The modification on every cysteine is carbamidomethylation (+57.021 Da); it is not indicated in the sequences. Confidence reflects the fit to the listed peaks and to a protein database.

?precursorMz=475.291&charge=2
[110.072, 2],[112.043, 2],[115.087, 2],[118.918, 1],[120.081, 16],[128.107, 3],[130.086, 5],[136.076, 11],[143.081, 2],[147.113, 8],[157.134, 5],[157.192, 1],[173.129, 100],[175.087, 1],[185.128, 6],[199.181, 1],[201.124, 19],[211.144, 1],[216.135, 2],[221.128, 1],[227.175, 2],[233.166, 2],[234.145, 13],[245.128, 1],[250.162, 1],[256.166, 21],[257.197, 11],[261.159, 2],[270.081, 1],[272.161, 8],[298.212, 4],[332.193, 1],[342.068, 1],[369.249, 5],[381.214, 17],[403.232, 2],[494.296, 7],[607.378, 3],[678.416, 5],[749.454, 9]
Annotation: 147.113 (y1 +K) | 234.145 (y2 +S) | 381.214 (y3 +F) | 494.296 (y4 +L) | 607.378 (y5 +I) | 678.416 (y6 +A) | 749.454 (y7 +A) | 201.124 (b2 +SL) | 272.161 (b3 +A) | 130.086 (y1-NH3) | 216.135 (y2-H2O) | 173.129 (a2) | 115.087 (AA-CO internal) | 143.081 (AA internal) | 157.134 (LA-CO internal) | 185.128 (LA internal) | 199.181 (IL-CO internal) | 227.175 (IL internal) | 233.166 (LF-CO internal) | 256.166 (LAA internal) | 261.159 (LF internal) | 298.212 (AIL internal) | 369.249 (LAAI internal) | 120.081 (imm F)
Call: SLAAILFSK
Conf.: very strong
Modifications: none; Theoretical neutral mass: 948.5644 Da; Intensity explained: 86%; Backbone bonds with an ion: 7 of 8; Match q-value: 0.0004; Protein: proton-translocating NAD(P)(+) transhydrogenase (pntB, S5ZVB0); Measured neutral mass: 948.567 Da; Order not fixed by the main ion series: S1-L2

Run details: Sample conditions: organism: Treponema pedis; material: cell pellet. For digestion, trypsin was used. The mass spectrometer was Q Exactive.